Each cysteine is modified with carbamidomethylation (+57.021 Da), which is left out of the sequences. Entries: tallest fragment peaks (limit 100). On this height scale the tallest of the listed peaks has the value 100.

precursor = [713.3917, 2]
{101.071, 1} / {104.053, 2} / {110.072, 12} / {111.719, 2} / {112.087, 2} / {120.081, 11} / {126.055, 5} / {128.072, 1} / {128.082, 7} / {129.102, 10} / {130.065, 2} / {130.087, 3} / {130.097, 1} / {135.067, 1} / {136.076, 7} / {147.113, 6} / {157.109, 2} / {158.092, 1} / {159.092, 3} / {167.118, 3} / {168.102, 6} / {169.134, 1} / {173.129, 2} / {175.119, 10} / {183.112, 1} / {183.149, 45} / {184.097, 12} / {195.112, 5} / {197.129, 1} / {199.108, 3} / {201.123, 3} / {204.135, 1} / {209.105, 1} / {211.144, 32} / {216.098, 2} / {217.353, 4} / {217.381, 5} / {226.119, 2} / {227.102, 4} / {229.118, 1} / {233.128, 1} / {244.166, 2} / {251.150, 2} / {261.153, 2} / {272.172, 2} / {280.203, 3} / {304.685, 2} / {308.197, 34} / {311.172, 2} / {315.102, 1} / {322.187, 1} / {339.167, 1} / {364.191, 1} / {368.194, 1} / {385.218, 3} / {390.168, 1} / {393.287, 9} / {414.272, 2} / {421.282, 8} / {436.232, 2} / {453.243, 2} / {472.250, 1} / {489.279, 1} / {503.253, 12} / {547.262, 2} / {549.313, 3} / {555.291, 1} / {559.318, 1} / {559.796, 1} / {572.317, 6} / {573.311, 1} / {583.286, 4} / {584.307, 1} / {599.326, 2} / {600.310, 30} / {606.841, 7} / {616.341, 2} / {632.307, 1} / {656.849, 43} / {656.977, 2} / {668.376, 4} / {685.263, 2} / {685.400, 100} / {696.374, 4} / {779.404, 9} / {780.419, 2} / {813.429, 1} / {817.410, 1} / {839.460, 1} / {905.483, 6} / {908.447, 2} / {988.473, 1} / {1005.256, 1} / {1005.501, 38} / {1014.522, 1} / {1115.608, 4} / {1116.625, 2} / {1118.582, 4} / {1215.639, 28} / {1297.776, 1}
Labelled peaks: 183.149 (a2); 656.849 (y11++); 1005.501 (y8); 308.197 (b3); 211.144 (b2); 1215.639 (y10); 503.253 (y8++); 175.119 (y1); 393.287 (a4); 779.404 (y6); 421.282 (b4); 136.076 (imm Y); 195.112 (internal PP); 227.102 (internal PE); 1118.582 (y9); 199.108 (internal PE-CO); 280.203 (a3); 167.118 (internal PP-CO); 616.341 (y5); 908.447 (y7); 157.109 (y1-H2O); 112.087 (imm R-NH3); 988.473 (y8-NH3); 390.168 (internal PEY); 158.092 (y1-NH3); 559.796 (y9++); 559.318 (y4)
Interpretation: LPPLPEYGGK(+100.02)VR - probable, 90%
Chemical formula: C66H104N16O19
Calculated monoisotopic mass: 1424.7664 Da
Precursor mass error: +1.7 ppm
Intensity explained: 48%
Cleavages seen: 9 of 11
Protein's organism: Mus musculus
Neutral mass: 1424.769 Da
Cleavage: one end was not made by the enzyme
Order not fixed by the main ion series: G9-V11

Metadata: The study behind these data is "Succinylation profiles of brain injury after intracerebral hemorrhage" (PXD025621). Sample organism: Mus musculus. Experimental condition: strain: C57BL/6; material: brain tissue; treatment: sham (saline injection); time: 3 days after surgery; extract: succinyllysine-enriched peptides. The proteins underwent trypsin digestion. MS2 spectra: HCD, acquired on Q Exactive HF.